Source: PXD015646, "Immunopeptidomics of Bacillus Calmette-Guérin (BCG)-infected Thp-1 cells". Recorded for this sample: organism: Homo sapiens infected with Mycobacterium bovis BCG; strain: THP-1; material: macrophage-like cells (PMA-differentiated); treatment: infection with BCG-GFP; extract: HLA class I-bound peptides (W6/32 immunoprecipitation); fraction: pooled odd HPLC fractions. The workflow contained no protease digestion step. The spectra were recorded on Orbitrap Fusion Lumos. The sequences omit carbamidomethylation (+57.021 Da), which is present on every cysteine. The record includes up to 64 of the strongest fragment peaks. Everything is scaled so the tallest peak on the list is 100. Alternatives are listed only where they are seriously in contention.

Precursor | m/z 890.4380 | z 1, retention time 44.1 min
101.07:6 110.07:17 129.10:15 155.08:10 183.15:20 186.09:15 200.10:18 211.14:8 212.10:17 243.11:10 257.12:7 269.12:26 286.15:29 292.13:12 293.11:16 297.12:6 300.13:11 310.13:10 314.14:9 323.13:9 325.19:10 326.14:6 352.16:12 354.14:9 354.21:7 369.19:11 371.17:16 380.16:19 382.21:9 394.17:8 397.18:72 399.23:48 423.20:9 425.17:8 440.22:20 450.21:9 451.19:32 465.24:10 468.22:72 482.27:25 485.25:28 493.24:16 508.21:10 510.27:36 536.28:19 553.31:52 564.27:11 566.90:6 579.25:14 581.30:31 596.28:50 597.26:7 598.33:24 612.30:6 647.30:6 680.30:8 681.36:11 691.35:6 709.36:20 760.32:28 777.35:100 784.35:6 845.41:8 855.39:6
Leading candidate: LPGGGQAQY, 99%
Elemental formula: C39H59N11O13
Mass error: +1.5 ppm
Protein match: Quinone oxidoreductase PIG3 (TP53I3, Q53FA7)
Order taken from the database: none
Labelled peaks:
101.07 6 immonium Q
110.07 17 unknown
129.10 15 unknown
155.08 10 unknown
183.15 20 a2
186.09 15 unknown
200.10 18 unknown
211.14 8 b2
212.10 17 internal PGG
243.11 10 internal GGQ
257.12 7 internal GQA
269.12 26 internal PGGG
286.15 29 unknown
292.13 12 y2-H2O
293.11 16 unknown
297.12 6 unknown
300.13 11 internal GGGQ
310.13 10 unknown
314.14 9 internal GGQA
323.13 9 unknown
325.19 10 b4
326.14 6 unknown
352.16 12 unknown
354.14 9 unknown
354.21 7 a5
369.19 11 unknown
371.17 16 unknown
380.16 19 unknown
382.21 9 b5
394.17 8 unknown
397.18 72 internal PGGGQ
399.23 48 unknown
423.20 9 unknown
425.17 8 unknown
440.22 20 unknown
450.21 9 unknown
451.19 32 unknown
465.24 10 unknown
468.22 72 internal PGGGQA
482.27 25 a6
485.25 28 unknown
493.24 16 b6-NH3
508.21 10 unknown
510.27 36 b6
536.28 19 unknown
553.31 52 a7
564.27 11 b7-NH3
566.90 6 unknown
579.25 14 unknown
581.30 31 b7
596.28 50 unknown
597.26 7 unknown
598.33 24 unknown
612.30 6 unknown
647.30 6 unknown
680.30 8 y7
681.36 11 a8
691.35 6 b8-H2O
709.36 20 b8
760.32 28 y8-NH3
777.35 100 y8
784.35 6 unknown
845.41 8 unknown
855.39 6 unknown